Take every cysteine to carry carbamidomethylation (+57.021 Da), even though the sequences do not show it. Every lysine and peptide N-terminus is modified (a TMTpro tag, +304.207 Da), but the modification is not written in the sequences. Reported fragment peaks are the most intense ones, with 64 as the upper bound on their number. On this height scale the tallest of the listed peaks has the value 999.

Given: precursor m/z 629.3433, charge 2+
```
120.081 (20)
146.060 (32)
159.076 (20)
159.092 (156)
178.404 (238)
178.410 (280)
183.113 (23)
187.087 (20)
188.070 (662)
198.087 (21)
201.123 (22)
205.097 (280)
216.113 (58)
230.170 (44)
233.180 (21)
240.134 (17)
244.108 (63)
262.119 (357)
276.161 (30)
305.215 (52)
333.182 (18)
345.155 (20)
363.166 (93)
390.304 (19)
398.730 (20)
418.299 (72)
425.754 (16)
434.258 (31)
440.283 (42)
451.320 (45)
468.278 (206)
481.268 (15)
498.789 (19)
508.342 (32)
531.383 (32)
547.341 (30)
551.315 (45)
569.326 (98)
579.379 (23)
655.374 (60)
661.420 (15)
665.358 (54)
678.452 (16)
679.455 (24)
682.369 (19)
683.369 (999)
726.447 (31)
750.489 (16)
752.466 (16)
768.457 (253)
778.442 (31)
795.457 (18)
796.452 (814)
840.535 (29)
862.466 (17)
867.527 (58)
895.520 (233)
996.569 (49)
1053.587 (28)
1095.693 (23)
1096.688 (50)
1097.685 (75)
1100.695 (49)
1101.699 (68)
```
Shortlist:
#1 YTNLVTGW	99%
PTMs: only the fixed ones | Theoretical neutral mass: 1256.6726 Da | Mass error: -0.4 ppm | Share of listed intensity explained: 64% | Protein match: Oxysterol-binding protein-related protein 11 (OSBPL11, Q9BXB4) | Position in protein: 68-75 | Species: Homo sapiens | Precursor neutral mass: 1256.672 Da | Cleavage: one end was not made by the enzyme | Order not shown by the fragments: none
Identified fragments:
```
120.081 (20) [?]
146.060 (32) [?]
159.076 (20) [int(TG)]
159.092 (156) [immonium W]
178.404 (238) [?]
178.410 (280) [?]
183.113 (23) [int(VT-H2O)]
187.087 (20) [y1-H2O]
188.070 (662) [?]
198.087 (21) [?]
201.123 (22) [int(VT)]
205.097 (280) [y1]
216.113 (58) [?]
230.170 (44) [?]
233.180 (21) [?]
240.134 (17) [?]
244.108 (63) [y2-H2O]
262.119 (357) [y2]
276.161 (30) [?]
305.215 (52) [tag ion]
333.182 (18) [?]
345.155 (20) [y3-H2O]
363.166 (93) [y3]
390.304 (19) [?]
398.730 (20) [?]
418.299 (72) [?]
425.754 (16) [?]
434.258 (31) [?]
440.283 (42) [a1]
451.320 (45) [?]
468.278 (206) [b1]
481.268 (15) [?]
498.789 (19) [?]
508.342 (32) [?]
531.383 (32) [?]
547.341 (30) [?]
551.315 (45) [b2-H2O]
569.326 (98) [b2]
579.379 (23) [?]
655.374 (60) [a3]
661.420 (15) [?]
665.358 (54) [b3-H2O]
678.452 (16) [?]
679.455 (24) [?]
682.369 (19) [?]
683.369 (999) [b3]
726.447 (31) [?]
750.489 (16) [?]
752.466 (16) [?]
768.457 (253) [a4]
778.442 (31) [b4-H2O]
795.457 (18) [?]
796.452 (814) [b4]
840.535 (29) [?]
862.466 (17) [?]
867.527 (58) [a5]
895.520 (233) [b5]
996.569 (49) [b6]
1053.587 (28) [b7]
1095.693 (23) [?]
1096.688 (50) [?]
1097.685 (75) [?]
1100.695 (49) [?]
1101.699 (68) [?]
```

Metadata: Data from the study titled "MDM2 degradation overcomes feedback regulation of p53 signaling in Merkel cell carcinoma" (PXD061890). The sample is from Homo sapiens. Proteins were subjected to digestion with trypsin. Acquisition details: instrument Orbitrap Fusion Lumos, fragmentation HCD.